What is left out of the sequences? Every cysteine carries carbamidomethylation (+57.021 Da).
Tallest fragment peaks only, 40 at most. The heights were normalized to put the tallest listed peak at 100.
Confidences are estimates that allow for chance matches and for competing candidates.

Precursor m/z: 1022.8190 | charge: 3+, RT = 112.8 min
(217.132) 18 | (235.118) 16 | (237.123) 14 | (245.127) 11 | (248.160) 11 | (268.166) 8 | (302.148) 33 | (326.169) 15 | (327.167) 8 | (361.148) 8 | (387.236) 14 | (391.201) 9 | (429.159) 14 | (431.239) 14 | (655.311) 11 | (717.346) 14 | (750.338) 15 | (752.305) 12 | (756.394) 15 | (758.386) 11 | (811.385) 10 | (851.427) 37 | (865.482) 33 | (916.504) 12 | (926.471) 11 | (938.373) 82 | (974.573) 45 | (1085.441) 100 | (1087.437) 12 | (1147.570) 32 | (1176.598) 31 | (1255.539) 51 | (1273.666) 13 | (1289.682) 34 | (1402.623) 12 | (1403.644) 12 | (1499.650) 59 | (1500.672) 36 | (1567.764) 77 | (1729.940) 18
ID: YTGVPHPVPLDLYDPFGLFGEMDEETK (90%)
Chemical formula: C142H204N30O44S
Mass error: -0.5 ppm
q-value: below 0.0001
Protein: Chlorophyll a-b binding protein, chloroplastic (PANT1444_LOCUS7748, A0A7S0EGL1)
Measured neutral mass: 3065.435 Da
Residues whose order the peaks leave open: Y1-H6, P7-V8, P9-D11, Y13-D14, G17-L18, G20-E21, M22-E25, T26-K27
Peak assignments: y_2 at 248.160, y_6 at 752.305, y_8 at 938.373, y_9 at 1085.441, y_11 at 1255.539, y_12 at 1402.623, y_13 at 1499.650, y_13(2+) at 750.338, b_6 at 655.311, b_8 at 851.427, b_11 at 1176.598, b_12 at 1289.682, b_14 at 1567.764, a_2 at 237.123, int. PF-CO at 217.132, int. PH at 235.118, int. PF at 245.127, int. PFG at 302.148, int. PLD at 326.169, int. VPHP at 431.239, int. PLDLYD at 717.346

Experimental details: Species: Phaeocystis antarctica. Proteins were cut into peptides with trypsin. What were the spectra measured on? Q Exactive.